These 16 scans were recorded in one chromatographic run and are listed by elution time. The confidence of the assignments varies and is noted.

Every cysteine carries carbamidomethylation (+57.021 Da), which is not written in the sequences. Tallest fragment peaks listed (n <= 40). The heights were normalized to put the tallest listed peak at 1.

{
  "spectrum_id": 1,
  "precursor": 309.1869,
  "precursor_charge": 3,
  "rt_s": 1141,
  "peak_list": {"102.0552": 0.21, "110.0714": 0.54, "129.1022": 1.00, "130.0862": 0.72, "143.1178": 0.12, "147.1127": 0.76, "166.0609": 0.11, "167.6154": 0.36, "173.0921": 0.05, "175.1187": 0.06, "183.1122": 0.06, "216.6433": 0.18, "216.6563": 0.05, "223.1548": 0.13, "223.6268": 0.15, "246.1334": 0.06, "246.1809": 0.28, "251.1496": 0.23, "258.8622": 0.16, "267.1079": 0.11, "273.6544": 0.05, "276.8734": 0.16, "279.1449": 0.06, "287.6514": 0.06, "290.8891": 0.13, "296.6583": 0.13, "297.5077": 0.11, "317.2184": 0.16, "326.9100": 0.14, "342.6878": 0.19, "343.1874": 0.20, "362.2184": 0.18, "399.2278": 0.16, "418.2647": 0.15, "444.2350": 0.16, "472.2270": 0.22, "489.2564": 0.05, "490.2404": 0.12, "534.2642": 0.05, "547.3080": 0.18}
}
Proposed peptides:
1. KLHETAVK	99%
Backbone bonds with an ion: 7 of 7
Precursor neutral mass: 924.539 Da
Peak identities: y1 at 147.1127 | y2 at 246.1809 | y3 at 317.2184 | y4 at 418.2647 | y5 at 547.3080 | y6²⁺ at 342.6878 | y7²⁺ at 399.2278 | y1-H2O at 129.1022 | y1-NH3 at 130.0862 | b3-NH3 at 362.2184 | b4-NH3²⁺ at 246.1334 | b5-NH3²⁺ at 296.6583 | TA internal at 173.0921 | LH-CO internal at 223.1548 | LH internal at 251.1496 | HE internal at 267.1079 | Imm-E at 102.0552 | Imm-H at 110.0714

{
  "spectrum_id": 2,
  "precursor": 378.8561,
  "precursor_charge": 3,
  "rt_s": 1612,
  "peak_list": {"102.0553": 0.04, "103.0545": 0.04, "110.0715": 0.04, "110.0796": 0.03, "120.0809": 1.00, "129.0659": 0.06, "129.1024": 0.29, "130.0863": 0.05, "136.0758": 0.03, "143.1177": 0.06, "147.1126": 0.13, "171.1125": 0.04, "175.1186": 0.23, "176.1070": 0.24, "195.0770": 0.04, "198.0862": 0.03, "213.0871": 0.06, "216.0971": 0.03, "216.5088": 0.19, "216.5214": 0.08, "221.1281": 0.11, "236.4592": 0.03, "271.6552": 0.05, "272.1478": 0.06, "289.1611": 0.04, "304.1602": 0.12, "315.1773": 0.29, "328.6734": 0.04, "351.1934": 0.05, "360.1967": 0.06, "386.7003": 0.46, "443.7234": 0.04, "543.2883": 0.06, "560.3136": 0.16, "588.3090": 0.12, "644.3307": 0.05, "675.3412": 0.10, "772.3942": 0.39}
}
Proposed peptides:
1. FTNPDQKER	99%
Backbone bonds with an ion: 6 of 8
Precursor neutral mass: 1133.546 Da
Peak identities: y1 at 175.1186 | y2 at 304.1602 | y4 at 560.3136 | y5 at 675.3412 | y6 at 772.3942 | y6²⁺ at 386.7003 | y7²⁺ at 443.7234 | y4-NH3 at 543.2883 | y4-H2O²⁺ at 271.6552 | y4-NH3²⁺ at 272.1478 | a2 at 221.1281 | TN-H2O internal at 198.0862 | PD internal at 213.0871 | TN internal at 216.0971 | Imm-E at 102.0553 | Imm-F at 120.0809

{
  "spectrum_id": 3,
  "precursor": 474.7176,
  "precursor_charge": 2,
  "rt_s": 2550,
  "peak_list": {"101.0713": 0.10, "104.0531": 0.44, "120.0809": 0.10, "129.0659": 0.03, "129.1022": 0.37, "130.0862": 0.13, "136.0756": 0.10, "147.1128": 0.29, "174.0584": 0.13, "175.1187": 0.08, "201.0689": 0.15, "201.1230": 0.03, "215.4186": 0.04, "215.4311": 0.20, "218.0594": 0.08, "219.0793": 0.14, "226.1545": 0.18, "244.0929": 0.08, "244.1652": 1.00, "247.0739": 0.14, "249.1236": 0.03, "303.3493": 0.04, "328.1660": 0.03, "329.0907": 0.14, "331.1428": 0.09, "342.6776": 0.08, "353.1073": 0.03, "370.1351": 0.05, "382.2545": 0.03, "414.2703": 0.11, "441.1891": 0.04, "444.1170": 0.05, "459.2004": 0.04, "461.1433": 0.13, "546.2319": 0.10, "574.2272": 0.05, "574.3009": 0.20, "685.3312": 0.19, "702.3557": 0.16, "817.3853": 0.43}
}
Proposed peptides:
1. MDQCGLPK	99%
Backbone bonds with an ion: 6 of 7
Precursor neutral mass: 947.421 Da
Peak identities: y1 at 147.1128 | y2 at 244.1652 | y4 at 414.2703 | y5 at 574.3009 | y6 at 702.3557 | y7 at 817.3853 | b2 at 247.0739 | y1-H2O at 129.1022 | y1-NH3 at 130.0862 | y2-H2O at 226.1545 | y6-NH3 at 685.3312 | a2 at 219.0793 | CG internal at 218.0594 | DQ internal at 244.0929 | CGL internal at 331.1428 | QCGL internal at 459.2004 | DQCG internal at 461.1433 | Imm-Q at 101.0713 | Imm-M at 104.0531

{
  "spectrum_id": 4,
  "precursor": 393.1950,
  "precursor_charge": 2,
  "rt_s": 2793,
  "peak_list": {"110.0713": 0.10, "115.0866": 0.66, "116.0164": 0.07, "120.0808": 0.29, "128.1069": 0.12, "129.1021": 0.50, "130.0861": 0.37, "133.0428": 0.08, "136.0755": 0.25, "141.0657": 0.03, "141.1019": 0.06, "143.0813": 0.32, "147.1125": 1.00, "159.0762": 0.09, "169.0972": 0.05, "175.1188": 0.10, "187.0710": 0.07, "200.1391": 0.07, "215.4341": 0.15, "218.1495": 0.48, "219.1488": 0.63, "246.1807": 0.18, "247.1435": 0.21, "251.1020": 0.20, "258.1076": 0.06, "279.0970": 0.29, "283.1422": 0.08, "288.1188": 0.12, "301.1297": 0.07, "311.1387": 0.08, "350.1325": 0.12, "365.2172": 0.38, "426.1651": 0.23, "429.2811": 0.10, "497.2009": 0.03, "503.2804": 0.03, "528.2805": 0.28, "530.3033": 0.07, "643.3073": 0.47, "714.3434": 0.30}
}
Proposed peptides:
1. AADYFAK	99%
Backbone bonds with an ion: 6 of 6
Precursor neutral mass: 784.375 Da
Peak identities: y1 at 147.1125 | y2 at 218.1495 | y3 at 365.2172 | y4 at 528.2805 | y5 at 643.3073 | y6 at 714.3434 | b2 at 143.0813 | b3 at 258.1076 | y1-H2O at 129.1021 | y1-NH3 at 130.0861 | y2-H2O at 200.1391 | a2 at 115.0866 | AD-CO internal at 159.0762 | AD internal at 187.0710 | DY-CO internal at 251.1020 | DY internal at 279.0970 | YF-CO internal at 283.1422 | YF internal at 311.1387 | ADY internal at 350.1325 | DYF internal at 426.1651 | ADYF internal at 497.2009 | Imm-F at 120.0808 | Imm-Y at 136.0755

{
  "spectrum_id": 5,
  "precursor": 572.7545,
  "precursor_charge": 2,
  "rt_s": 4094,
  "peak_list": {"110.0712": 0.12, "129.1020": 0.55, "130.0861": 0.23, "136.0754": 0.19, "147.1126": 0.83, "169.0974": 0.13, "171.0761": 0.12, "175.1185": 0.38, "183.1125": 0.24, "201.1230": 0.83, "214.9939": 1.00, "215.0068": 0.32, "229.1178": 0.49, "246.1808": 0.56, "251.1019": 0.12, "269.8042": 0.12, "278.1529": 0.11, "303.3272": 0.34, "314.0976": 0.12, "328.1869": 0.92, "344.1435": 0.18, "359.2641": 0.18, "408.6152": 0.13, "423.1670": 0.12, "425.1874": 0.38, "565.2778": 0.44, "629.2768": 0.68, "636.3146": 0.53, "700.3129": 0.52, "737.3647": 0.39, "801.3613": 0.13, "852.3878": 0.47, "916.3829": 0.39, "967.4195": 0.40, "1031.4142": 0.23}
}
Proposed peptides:
1. LDDTAGFM(ox)MK	75%
2. LDDTAGFMM(ox)K	25%
The site of the modification is ambiguous.
Precursor neutral mass: 1143.494 Da
Peak identities (best match): y1 at 147.1126 | y2 at 278.1529 | y3 at 425.1874 | y5 at 629.2768 | y6 at 700.3129 | y7 at 801.3613 | y8 at 916.3829 | y9 at 1031.4142 | b2 at 229.1178 | b3 at 344.1435 | y1-H2O at 129.1020 | y1-NH3 at 130.0861 | y5-CH4SO at 565.2778 | y6-CH4SO at 636.3146 | y7-CH4SO at 737.3647 | y8-CH4SO at 852.3878 | y9-CH4SO at 967.4195 | a2 at 201.1230 | AGFM(ox) internal at 423.1670

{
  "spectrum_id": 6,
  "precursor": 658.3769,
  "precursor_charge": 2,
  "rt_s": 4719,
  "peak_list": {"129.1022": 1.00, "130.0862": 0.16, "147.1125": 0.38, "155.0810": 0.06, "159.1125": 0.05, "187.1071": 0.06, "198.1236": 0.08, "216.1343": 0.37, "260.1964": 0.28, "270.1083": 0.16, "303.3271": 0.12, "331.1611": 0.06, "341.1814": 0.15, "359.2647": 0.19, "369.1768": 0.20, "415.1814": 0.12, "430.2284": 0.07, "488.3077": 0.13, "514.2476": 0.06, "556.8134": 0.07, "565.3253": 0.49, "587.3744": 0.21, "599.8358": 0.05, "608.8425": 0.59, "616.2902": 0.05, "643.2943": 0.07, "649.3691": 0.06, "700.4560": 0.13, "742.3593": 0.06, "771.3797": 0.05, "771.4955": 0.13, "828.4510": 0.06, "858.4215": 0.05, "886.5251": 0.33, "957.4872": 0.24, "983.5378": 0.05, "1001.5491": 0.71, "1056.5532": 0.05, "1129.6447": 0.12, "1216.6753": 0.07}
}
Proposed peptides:
1. VSKDDAIVEVIK	99%
Backbone bonds with an ion: 11 of 11
Precursor neutral mass: 1314.739 Da
Peak identities: y1 at 147.1125 | y2 at 260.1964 | y3 at 359.2647 | y4 at 488.3077 | y5 at 587.3744 | y6 at 700.4560 | y7 at 771.4955 | y8 at 886.5251 | y9 at 1001.5491 | y10 at 1129.6447 | y10²⁺ at 565.3253 | y11 at 1216.6753 | y11²⁺ at 608.8425 | b2 at 187.1071 | b4 at 430.2284 | b6 at 616.2902 | b8 at 828.4510 | b9 at 957.4872 | b10 at 1056.5532 | y1-H2O at 129.1022 | y1-NH3 at 130.0862 | y9-H2O at 983.5378 | y10-NH3²⁺ at 556.8134 | y11-H2O²⁺ at 599.8358 | a2 at 159.1125 | precursor-H2O²⁺ at 649.3691 | SK-H2O internal at 198.1236 | SK internal at 216.1343 | SKD internal at 331.1611 | DDAI internal at 415.1814

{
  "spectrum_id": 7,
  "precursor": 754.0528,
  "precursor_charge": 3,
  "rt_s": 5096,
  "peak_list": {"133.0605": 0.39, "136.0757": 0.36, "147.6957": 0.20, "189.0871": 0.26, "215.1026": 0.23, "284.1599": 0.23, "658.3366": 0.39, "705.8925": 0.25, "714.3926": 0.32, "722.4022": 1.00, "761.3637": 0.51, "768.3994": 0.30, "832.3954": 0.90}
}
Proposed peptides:
1. TRIPM(ox)VQSGTIDIAAASM(ox)THK	60%
Precursor neutral mass: 2259.137 Da
Peak identities: y7 at 761.3637 | y8 at 832.3954 | b6 at 714.3926 | b12²⁺ at 658.3366 | y8-CH4SO at 768.3994

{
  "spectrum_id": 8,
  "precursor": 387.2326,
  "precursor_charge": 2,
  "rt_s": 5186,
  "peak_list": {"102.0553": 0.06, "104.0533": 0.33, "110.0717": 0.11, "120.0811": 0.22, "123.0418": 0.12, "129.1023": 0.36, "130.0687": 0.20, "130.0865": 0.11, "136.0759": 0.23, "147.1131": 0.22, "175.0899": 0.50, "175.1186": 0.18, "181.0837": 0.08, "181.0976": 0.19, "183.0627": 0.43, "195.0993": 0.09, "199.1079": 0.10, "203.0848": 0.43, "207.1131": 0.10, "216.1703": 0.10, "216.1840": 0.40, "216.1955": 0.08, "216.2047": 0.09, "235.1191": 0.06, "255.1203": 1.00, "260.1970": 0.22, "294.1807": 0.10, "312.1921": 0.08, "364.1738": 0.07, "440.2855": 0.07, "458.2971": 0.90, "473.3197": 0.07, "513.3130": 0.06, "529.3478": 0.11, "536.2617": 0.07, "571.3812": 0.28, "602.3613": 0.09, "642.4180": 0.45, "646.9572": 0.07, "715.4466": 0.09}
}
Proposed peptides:
1. MALPTIK	98%
Backbone bonds with an ion: 5 of 6
Precursor neutral mass: 772.451 Da
Peak identities: y1 at 147.1131 | y2 at 260.1970 | y4 at 458.2971 | y5 at 571.3812 | y6 at 642.4180 | b2 at 203.0848 | y1-H2O at 129.1023 | y1-NH3 at 130.0865 | y4-H2O at 440.2855 | a2 at 175.0899 | PT-H2O internal at 181.0976 | PT internal at 199.1079 | LPT-H2O internal at 294.1807 | LPT internal at 312.1921 | Imm-M at 104.0533

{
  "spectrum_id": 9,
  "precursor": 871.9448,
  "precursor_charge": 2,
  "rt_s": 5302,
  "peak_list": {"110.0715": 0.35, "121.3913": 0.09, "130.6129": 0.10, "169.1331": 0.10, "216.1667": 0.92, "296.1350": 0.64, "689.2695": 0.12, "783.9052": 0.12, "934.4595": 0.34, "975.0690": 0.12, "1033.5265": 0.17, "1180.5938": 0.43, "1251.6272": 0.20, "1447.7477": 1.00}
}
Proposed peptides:
1. TGHPVAFVGDVVGTGSSR	90%
Backbone bonds with an ion: 5 of 17
Precursor neutral mass: 1741.875 Da
Peak identities: y10 at 934.4595 | y11 at 1033.5265 | y12 at 1180.5938 | y13 at 1251.6272 | y15 at 1447.7477 | b3 at 296.1350 | y16-H2O²⁺ at 783.9052 | Imm-H at 110.0715

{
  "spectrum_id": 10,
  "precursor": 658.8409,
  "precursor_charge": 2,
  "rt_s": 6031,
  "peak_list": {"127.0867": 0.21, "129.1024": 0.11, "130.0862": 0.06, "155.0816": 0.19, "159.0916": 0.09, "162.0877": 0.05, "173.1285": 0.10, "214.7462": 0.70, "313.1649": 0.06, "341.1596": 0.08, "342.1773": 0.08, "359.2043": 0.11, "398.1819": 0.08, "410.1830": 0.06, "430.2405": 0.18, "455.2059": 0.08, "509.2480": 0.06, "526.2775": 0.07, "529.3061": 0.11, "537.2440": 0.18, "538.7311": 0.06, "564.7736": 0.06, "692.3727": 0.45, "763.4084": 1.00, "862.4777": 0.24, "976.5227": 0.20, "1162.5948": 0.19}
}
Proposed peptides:
1. GPWNVAYVAPSR	99%
Backbone bonds with an ion: 8 of 11
Precursor neutral mass: 1315.667 Da
Peak identities: y3 at 359.2043 | y4 at 430.2405 | y5 at 529.3061 | y6 at 692.3727 | y7 at 763.4084 | y8 at 862.4777 | y9 at 976.5227 | y10 at 1162.5948 | b2 at 155.0816 | b3 at 341.1596 | b4 at 455.2059 | y3-NH3 at 342.1773 | b5-NH3 at 537.2440 | a2 at 127.0867 | a3 at 313.1649 | PWN internal at 398.1819 | Imm-W at 159.0916

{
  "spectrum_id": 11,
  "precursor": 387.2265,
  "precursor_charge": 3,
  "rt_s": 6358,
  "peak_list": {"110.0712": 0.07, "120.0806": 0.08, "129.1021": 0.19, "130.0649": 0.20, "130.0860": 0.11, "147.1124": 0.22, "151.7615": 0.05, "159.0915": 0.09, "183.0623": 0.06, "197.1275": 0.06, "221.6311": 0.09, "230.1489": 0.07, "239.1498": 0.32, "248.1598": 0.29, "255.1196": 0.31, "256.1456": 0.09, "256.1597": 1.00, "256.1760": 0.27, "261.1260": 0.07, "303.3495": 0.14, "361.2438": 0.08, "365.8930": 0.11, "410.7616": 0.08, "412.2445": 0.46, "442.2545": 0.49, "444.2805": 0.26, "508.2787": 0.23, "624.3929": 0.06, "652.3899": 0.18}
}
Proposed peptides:
1. VRWPLM(ox)LTK	99%
Backbone bonds with an ion: 6 of 8
Precursor neutral mass: 1158.658 Da
Peak identities: y1 at 147.1124 | y2 at 248.1598 | y3 at 361.2438 | y4 at 508.2787 | b2 at 256.1760 | b3 at 442.2545 | b3²⁺ at 221.6311 | b5 at 652.3899 | y1-H2O at 129.1021 | y1-NH3 at 130.0860 | y2-H2O at 230.1489 | y4-CH4SO at 444.2805 | b2-NH3 at 239.1498 | b2-NH3²⁺ at 120.0806 | a5 at 624.3929 | precursor-CH4SO³⁺ at 365.8930 | LM(ox) internal at 261.1260 | Imm-W at 159.0915

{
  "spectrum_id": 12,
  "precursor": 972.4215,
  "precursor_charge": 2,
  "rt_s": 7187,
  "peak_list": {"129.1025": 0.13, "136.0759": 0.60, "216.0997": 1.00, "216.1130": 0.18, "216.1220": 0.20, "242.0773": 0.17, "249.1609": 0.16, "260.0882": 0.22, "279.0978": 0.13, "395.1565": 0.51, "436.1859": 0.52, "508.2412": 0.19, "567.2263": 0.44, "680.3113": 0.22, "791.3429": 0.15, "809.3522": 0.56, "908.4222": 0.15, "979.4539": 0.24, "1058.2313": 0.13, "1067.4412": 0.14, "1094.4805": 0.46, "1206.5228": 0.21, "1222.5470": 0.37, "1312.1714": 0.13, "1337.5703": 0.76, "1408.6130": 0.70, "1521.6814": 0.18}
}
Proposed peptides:
1. GSDYLADQDAVELMCEK	99%
Backbone bonds with an ion: 12 of 16
Precursor neutral mass: 1942.828 Da
Peak identities: y3 at 436.1859 | y4 at 567.2263 | y5 at 680.3113 | y6 at 809.3522 | y7 at 908.4222 | y8 at 979.4539 | y9 at 1094.4805 | y10 at 1222.5470 | y11 at 1337.5703 | y12 at 1408.6130 | y13 at 1521.6814 | b3 at 260.0882 | y1-H2O at 129.1025 | y6-H2O at 791.3429 | b3-H2O at 242.0773 | DY internal at 279.0978 | Imm-Y at 136.0759

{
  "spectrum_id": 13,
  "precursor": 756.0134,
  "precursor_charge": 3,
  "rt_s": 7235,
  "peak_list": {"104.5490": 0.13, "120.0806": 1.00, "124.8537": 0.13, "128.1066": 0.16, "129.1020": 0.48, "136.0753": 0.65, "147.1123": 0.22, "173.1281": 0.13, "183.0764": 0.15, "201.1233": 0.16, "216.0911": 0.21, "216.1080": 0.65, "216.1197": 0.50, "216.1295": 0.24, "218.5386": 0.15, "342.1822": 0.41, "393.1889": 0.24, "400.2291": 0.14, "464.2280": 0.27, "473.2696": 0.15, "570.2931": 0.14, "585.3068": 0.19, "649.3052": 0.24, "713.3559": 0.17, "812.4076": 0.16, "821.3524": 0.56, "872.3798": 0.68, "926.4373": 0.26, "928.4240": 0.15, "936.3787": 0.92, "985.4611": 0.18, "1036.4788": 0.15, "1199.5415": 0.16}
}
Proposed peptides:
1. MPLIDGQGNFGSIDGDNAAAM(ox)R	90%
Backbone bonds with an ion: 8 of 21
Precursor neutral mass: 2265.018 Da
Peak identities: y3 at 393.1889 | y4 at 464.2280 | y6 at 649.3052 | y8 at 821.3524 | y9 at 936.3787 | b3 at 342.1822 | b5 at 570.2931 | b9 at 926.4373 | y4-CH4SO at 400.2291 | y6-CH4SO at 585.3068 | y9-CH4SO at 872.3798 | y10-CH4SO at 985.4611 | b12-H2O at 1199.5415 | SI-CO internal at 173.1281 | SI internal at 201.1233 | Imm-F at 120.0806

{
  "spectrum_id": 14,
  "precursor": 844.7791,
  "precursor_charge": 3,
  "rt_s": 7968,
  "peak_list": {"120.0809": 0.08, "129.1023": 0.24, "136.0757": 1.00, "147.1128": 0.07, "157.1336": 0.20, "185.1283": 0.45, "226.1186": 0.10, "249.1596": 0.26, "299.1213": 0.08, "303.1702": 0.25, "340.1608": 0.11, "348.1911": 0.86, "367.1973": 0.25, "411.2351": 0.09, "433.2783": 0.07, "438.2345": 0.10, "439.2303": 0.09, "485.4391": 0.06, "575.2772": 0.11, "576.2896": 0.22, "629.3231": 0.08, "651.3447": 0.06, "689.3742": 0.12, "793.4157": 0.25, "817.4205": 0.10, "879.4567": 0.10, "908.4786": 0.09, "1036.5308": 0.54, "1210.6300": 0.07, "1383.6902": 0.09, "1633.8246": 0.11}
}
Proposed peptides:
1. IAYIPQNVHIFNDTIAANVAYGK	90%
Backbone bonds with an ion: 10 of 22
Precursor neutral mass: 2531.315 Da
Peak identities: y1 at 147.1128 | y3 at 367.1973 | y4 at 438.2345 | y6 at 651.3447 | y8 at 793.4157 | y13 at 1383.6902 | y15 at 1633.8246 | y15²⁺ at 817.4205 | y19²⁺ at 1036.5308 | b2 at 185.1283 | b3 at 348.1911 | y1-H2O at 129.1023 | a2 at 157.1336 | PQ internal at 226.1186 | PQN internal at 340.1608 | PQNV internal at 439.2303 | PQNVH internal at 576.2896 | PQNVHI internal at 689.3742 | Imm-F at 120.0809 | Imm-Y at 136.0757

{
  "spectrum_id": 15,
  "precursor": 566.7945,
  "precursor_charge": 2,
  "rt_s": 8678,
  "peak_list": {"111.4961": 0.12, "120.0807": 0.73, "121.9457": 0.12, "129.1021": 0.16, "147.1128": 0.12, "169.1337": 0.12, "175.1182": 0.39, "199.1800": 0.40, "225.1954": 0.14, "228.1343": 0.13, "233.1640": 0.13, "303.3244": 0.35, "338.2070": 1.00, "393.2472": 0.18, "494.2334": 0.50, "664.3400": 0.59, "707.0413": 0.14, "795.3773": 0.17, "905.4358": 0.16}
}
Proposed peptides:
1. (pyro)-QILMVAGFDR	90%
Backbone bonds with an ion: 4 of 9
Precursor neutral mass: 1131.574 Da
Peak identities: y1 at 175.1182 | y4 at 494.2334 | y6 at 664.3400 | y7 at 795.3773 | b3 at 338.2070 | VAG internal at 228.1343 | Imm-F at 120.0807

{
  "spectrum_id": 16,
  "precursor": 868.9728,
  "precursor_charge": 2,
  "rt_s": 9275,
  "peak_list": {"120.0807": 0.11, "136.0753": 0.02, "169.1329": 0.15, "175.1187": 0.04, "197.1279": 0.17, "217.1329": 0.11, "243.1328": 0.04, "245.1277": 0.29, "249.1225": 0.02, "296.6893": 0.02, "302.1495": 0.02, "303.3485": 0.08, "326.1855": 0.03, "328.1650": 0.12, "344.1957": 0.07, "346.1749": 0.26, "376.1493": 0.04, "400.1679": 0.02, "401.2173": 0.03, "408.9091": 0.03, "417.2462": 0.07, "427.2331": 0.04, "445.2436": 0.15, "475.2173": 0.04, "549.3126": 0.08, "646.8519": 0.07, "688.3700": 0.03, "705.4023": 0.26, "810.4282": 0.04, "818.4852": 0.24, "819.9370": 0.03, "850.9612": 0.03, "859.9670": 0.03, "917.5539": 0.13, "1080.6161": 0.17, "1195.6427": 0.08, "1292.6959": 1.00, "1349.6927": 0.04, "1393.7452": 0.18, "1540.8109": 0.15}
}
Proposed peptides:
1. VPFTPDYVLGVFNLR	99%
Backbone bonds with an ion: 10 of 14
Precursor neutral mass: 1735.931 Da
Peak identities: y1 at 175.1187 | y4 at 549.3126 | y6 at 705.4023 | y7 at 818.4852 | y8 at 917.5539 | y9 at 1080.6161 | y10 at 1195.6427 | y11 at 1292.6959 | y11²⁺ at 646.8519 | y12 at 1393.7452 | y13 at 1540.8109 | b2 at 197.1279 | b3 at 344.1957 | b4 at 445.2436 | y6-NH3 at 688.3700 | y14-H2O²⁺ at 810.4282 | b3-H2O at 326.1855 | b4-H2O at 427.2331 | a2 at 169.1329 | a4 at 417.2462 | precursor-H2O²⁺ at 859.9670 | PF-CO internal at 217.1329 | PF internal at 245.1277 | FT internal at 249.1225 | PFT-H2O internal at 328.1650 | PFT internal at 346.1749 | PDY internal at 376.1493 | PDYV internal at 475.2173 | Imm-F at 120.0807 | Imm-Y at 136.0753

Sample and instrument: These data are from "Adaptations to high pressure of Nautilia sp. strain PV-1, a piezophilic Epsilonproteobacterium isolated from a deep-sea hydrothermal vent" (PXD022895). Origin (species): Nautilia sp. PV-1. The study examines how hydrostatic pressure affects protein expression in a piezophilic, thermophilic, chemolithoautotrophic deep-sea vent bacterium. Cells were grown in a high-pressure continuous culture at high pressure (20 MPa) and low pressure, and in low-pressure batch culture, and compared by label-free spectral-counting proteomics with two biological and two technical replicates. Cells lysed in Laemmli buffer with sonication and urea, SDS-PAGE gel bands trypsin-digested, peptides desalted on a precolumn and separated on a 75 µm nano column; label-free spectral counting on Q Exactive HF with nanoelectrospray. Sample details: strain: PV-1; material: cells; genome: NZ_CP026530. Digestion was done with trypsin. Which instrument? Q Exactive HF.